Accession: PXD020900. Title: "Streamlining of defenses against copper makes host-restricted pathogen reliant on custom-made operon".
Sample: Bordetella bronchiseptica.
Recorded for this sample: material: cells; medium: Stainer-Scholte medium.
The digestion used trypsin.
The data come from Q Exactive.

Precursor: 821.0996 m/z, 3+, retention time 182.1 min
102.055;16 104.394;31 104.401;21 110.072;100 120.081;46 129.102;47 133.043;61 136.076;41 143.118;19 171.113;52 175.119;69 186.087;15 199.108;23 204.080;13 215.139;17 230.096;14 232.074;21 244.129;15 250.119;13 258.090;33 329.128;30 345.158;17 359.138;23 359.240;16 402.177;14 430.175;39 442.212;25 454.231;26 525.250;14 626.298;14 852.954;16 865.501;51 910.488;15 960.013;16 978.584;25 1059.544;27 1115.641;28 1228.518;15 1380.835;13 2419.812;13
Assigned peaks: 175.119 (y1) | 359.240 (y3) | 865.501 (y8) | 978.584 (y9) | 1115.641 (y10) | 852.954 (y16 2+) | 960.013 (y18 2+) | 199.108 (b2) | 359.138 (b3) | 430.175 (b4) | 525.250 (b5-H2O) | 626.298 (b6-H2O) | 171.113 (a2) | 204.080 (int C[+57.0215]A-CO) | 215.139 (int LT) | 230.096 (int PC[+57.0215]-CO) | 232.074 (int C[+57.0215]A) | 258.090 (int PC[+57.0215]) | 329.128 (int PC[+57.0215]A) | 345.158 (int C[+57.0215]AL) | 442.212 (int PC[+57.0215]AL) | 110.072 (immonium H) | 120.081 (immonium F) | 133.043 (immonium C(cam))
Best candidate: TPC[+57.0215]ALTIGNFDGVHLGHQAILAR (90%)
Modified residues: carbamidomethylation on C3
Elemental formula: C108H173N33O31S
Precursor mass error: +3.0 ppm
Bond coverage: 10 of 22
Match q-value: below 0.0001